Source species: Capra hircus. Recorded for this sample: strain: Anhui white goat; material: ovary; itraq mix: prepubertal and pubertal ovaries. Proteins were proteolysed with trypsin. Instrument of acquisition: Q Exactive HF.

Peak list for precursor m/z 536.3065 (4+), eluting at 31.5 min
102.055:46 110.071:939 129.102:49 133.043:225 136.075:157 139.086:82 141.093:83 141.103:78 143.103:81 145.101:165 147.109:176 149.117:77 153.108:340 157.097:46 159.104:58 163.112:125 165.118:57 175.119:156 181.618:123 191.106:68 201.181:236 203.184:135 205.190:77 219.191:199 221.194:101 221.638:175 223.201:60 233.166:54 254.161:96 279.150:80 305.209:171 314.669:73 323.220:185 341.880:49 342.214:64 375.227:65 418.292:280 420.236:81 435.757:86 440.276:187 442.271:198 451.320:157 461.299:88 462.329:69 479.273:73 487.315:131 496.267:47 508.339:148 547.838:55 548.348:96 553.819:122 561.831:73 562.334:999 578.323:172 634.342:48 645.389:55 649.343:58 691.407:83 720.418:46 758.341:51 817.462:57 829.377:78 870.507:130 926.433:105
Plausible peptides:
1. [+304.2054]-IC[+57.0215]LVNDPRPQH[+57.0215]K[+304.2054] (strong)
PTMs: an iTRAQ 8-plex tag on the N-terminus, carbamidomethylation on C2, carbamidomethylation on H11 and an iTRAQ 8-plex tag on K12
Calculated monoisotopic mass: 2141.1989 Da
Mass error: -0.9 ppm
Bonds covered: 7 of 11
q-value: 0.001
Peak assignments:
y6++	562.334
immonium H	110.071
b1+	418.292
immonium C(cam)	133.043
b2+	578.323
intact tag	305.209
y1+	451.320
y4+	870.507
y6-NH3++	553.819
y4++	435.757
b3+	691.407
internal PRPQ	479.273
y6+++	375.227
y2+	645.389